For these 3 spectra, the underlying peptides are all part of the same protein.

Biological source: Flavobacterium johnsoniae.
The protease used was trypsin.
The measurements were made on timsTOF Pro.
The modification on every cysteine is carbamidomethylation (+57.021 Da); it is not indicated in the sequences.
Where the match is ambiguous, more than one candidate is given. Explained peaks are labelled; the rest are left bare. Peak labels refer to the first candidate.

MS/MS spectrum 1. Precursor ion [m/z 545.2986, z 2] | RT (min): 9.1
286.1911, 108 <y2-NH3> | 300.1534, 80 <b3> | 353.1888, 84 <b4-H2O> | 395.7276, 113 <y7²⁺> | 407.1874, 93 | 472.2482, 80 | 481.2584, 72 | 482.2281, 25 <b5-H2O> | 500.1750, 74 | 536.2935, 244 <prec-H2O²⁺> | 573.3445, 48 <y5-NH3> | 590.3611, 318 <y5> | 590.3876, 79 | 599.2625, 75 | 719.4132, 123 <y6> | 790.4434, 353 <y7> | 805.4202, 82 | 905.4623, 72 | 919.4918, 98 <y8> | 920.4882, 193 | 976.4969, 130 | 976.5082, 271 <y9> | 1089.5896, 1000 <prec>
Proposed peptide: IGEAESTVKR [almost certain]

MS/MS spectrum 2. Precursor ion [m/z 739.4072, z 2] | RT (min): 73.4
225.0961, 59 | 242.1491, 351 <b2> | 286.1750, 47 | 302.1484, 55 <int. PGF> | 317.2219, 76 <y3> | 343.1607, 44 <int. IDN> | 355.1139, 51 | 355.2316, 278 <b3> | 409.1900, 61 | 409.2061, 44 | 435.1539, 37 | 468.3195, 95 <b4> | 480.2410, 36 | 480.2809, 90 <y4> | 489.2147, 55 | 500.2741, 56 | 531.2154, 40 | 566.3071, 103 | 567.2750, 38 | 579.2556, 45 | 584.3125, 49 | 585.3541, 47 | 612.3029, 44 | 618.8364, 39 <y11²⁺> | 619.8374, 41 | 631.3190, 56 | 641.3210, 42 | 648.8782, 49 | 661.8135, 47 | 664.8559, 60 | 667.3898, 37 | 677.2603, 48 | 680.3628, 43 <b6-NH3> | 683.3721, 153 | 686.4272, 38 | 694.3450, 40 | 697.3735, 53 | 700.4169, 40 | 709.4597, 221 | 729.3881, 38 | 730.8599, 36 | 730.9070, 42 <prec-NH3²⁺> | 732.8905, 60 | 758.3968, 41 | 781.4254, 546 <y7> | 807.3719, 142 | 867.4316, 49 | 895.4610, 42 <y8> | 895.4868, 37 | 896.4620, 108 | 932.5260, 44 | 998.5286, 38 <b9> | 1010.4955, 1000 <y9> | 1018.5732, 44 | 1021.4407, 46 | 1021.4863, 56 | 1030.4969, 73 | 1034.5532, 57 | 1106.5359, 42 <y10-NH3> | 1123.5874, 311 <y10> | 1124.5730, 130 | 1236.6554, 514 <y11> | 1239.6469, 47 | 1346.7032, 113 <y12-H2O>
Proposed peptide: LQIIDNPGFYIGK [almost certain]

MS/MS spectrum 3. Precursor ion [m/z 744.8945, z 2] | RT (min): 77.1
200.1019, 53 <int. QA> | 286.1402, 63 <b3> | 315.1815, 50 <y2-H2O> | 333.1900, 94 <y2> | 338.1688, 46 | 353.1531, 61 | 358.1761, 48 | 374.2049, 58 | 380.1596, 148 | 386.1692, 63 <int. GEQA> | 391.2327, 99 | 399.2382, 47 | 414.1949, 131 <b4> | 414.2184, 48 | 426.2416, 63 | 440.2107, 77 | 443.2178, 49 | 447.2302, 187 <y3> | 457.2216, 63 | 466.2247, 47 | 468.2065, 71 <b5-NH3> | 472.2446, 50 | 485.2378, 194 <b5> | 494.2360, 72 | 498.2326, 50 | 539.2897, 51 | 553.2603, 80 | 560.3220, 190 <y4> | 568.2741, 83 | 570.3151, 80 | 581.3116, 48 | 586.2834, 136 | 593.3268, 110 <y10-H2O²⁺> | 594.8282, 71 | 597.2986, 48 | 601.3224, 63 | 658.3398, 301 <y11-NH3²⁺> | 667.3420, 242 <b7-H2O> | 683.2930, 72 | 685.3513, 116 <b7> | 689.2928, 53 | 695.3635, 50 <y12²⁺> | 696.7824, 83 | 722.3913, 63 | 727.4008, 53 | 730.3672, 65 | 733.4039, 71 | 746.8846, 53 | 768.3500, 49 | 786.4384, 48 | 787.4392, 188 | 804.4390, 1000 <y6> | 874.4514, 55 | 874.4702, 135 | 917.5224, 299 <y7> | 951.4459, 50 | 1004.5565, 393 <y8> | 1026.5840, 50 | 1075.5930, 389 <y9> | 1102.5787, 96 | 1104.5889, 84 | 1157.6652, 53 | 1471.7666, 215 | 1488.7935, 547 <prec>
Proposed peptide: VGEQASLPFLNWK [almost certain]

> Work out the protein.
non-specific protein-tyrosine kinase (wzc, A5FN22).

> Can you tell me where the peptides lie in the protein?
VGEQASLPFLNWK (193-205), LQIIDNPGFYIGK (206-218), IGEAESTVKR (441-450).

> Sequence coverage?
The coverage comes to 36 of 815 residues, or 4%.